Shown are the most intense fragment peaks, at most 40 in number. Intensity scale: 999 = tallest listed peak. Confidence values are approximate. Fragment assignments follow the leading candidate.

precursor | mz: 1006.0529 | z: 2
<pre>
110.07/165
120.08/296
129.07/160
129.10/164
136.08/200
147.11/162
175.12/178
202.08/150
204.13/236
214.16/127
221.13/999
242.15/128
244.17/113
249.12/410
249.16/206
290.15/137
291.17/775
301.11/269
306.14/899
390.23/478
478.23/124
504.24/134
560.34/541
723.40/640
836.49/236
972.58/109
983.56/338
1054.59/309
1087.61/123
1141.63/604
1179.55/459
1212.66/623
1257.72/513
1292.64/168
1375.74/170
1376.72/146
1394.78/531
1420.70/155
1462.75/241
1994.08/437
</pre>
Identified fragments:
* 175.12 = y1
* 972.58 = y9
* 1087.61 = y10
* 1257.72 = y12
* 1394.78 = y13
* 242.15 = b2
* 504.24 = b4
* 214.16 = a2
* 110.07 = imm. H
* 120.08 = imm. F
Top candidate: QIFDIHGLDTQIIAASIR
Estimated confidence: very likely
PTMs: none
Calculated mass: 2010.0898 Da
Cleavages seen: 7 of 17
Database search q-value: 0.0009
Protein match: Transaldolase (tal, P19669)
Residues: 150-167

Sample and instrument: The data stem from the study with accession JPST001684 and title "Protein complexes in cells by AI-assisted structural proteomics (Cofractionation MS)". Species of origin: Bacillus subtilis subsp. subtilis str. 168. Recorded for this sample: strain: 168. The digest was prepared with trypsin. Tandem mass spectra were obtained on Q Exactive.